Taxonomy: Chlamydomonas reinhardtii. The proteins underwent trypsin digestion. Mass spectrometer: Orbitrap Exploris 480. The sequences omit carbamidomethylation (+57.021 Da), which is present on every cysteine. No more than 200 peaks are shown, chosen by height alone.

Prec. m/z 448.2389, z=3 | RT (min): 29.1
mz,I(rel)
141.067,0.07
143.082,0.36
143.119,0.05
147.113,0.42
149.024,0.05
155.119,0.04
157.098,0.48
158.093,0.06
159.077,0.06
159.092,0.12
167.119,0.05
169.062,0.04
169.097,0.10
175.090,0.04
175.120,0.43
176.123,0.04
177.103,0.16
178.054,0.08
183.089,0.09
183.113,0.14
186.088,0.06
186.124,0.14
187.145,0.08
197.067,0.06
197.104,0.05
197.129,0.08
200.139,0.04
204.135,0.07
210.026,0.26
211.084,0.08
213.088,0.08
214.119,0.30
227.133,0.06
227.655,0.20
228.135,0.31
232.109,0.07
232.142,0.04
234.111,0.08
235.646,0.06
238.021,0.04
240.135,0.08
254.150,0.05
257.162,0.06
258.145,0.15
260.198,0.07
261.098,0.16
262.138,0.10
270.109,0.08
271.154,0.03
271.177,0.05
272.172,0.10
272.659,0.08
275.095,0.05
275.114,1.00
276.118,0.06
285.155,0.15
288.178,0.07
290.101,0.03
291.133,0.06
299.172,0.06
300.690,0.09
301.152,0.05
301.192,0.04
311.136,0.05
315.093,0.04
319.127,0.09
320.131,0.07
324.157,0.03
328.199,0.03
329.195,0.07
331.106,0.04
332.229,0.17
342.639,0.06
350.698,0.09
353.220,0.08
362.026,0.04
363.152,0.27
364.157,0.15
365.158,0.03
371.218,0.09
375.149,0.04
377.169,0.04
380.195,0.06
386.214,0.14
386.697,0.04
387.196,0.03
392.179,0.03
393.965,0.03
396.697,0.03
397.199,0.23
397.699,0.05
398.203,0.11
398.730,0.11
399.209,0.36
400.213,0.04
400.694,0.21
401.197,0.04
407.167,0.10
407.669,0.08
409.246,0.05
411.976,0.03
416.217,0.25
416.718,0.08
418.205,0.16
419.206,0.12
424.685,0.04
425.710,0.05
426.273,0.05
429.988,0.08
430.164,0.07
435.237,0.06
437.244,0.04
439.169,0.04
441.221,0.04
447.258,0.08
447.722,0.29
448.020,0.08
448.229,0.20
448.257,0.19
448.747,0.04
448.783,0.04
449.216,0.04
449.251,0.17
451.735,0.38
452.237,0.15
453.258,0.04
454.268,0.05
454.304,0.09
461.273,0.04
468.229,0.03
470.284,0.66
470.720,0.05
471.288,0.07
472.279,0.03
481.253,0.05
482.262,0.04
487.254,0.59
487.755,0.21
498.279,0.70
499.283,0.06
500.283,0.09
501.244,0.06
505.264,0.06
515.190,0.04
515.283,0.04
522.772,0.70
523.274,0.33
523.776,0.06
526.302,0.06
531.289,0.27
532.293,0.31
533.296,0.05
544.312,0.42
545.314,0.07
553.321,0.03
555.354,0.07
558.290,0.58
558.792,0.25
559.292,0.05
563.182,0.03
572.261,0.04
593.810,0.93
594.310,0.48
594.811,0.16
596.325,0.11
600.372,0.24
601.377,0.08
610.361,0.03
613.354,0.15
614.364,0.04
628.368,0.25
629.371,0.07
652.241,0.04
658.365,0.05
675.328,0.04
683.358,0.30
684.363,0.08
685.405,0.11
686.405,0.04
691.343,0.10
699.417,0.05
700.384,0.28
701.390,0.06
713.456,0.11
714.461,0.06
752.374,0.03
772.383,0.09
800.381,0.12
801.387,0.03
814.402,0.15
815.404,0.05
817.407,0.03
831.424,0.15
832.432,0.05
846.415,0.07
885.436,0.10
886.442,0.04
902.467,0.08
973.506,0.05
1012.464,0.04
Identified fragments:
| m/z | ion |
|---|---|
| 175.120 | y1 +R |
| 272.172 | y2 +P |
| 613.354 | y6 |
| 700.384 | y7 +S |
| 350.698 | y7²⁺ |
| 831.424 | y8 +M |
| 416.217 | y8²⁺ |
| 902.467 | y9 +A |
| 451.735 | y9²⁺ |
| 973.506 | y10 +A |
| 487.254 | y10²⁺ |
| 522.772 | y11²⁺ +A |
| 558.290 | y12²⁺ +A |
| 593.810 | y13²⁺ +A |
| 157.098 | b2 +GV |
| 228.135 | b3 +A |
| 299.172 | b4 +A |
| 158.093 | y1-NH3 |
| 596.325 | y6-NH3 |
| 683.358 | y7-NH3 |
| 814.402 | y8-NH3 |
| 885.436 | y9-NH3 |
| 200.139 | a3 |
| 271.177 | a4 |
| 186.088 | int. GGA |
| 214.119 | int. AAA |
| 285.155 | int. AAAA |
| 176.123 | y1 13C |
| 416.718 | y8²⁺ 13C |
| 452.237 | y9²⁺ 13C |
| 487.755 | y10²⁺ 13C |
| 523.274 | y11²⁺ 13C |
| 523.776 | y11²⁺ 13C2 |
| 558.792 | y12²⁺ 13C |
| 559.292 | y12²⁺ 13C2 |
| 594.310 | y13²⁺ 13C |
| 594.811 | y13²⁺ 13C2 |
| 684.363 | y7-NH3 13C |
| 701.390 | y7 13C |
| 815.404 | y8-NH3 13C |
| 832.432 | y8 13C |
| 886.442 | y9-NH3 13C |
What it could be: {"GVAAAAAMSGGARPR": "confident"}
Modified residues: none
Molecular formula: C54H95N21O17S
Bond coverage: 10 of 14
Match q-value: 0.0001
Protein: galactinol--sucrose galactosyltransferase (CHLRE_16g666334v5, A0A2K3CTW5)
Residues: 302-316
Observed mass: 1341.695 Da
Residues the ladder does not order: G1-V2, G10-R13